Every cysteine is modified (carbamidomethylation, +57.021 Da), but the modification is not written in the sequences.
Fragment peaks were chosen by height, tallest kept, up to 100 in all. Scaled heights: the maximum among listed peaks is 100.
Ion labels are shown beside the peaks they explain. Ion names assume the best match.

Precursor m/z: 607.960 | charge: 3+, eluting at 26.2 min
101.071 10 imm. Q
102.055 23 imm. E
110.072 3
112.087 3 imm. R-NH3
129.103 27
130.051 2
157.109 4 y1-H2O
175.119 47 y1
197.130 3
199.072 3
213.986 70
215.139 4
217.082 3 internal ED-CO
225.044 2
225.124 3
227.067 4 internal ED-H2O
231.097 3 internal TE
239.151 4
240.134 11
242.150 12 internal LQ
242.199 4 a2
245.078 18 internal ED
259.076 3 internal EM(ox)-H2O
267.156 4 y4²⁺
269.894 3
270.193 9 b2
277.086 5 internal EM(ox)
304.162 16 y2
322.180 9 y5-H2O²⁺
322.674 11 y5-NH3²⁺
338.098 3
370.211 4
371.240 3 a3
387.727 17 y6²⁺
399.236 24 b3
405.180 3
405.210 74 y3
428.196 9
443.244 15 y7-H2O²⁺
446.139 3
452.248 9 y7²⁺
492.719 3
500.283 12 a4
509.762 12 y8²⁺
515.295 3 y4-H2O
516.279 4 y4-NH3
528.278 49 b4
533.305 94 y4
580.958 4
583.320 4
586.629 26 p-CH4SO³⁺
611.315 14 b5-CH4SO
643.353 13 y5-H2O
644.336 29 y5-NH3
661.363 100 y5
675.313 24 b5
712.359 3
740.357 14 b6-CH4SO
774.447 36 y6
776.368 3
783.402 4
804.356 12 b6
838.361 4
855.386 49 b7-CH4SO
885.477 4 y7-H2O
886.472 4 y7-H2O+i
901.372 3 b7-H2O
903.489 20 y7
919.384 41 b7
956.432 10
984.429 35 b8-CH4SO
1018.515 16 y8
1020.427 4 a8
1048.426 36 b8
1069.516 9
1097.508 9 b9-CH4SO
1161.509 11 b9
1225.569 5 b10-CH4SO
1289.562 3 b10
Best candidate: RIEEM(ox)EDELQKTER (confidence 99%)
Mods: oxidation on M5
Calculated mass: 1820.8574 Da
Bond coverage: 12 of 13
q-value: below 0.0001
Source protein: Transport and Golgi organization protein 1 homolog (MIA3, Q5JRA6)

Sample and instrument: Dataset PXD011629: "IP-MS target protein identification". Sample conditions: material: SDS-PAGE gel band of immunoprecipitate; treatment: immunoprecipitation with monoclonal antibody; extract: antibody pull-down, in-gel digest. The enzyme used for digestion was trypsin. Ions fragmented via HCD.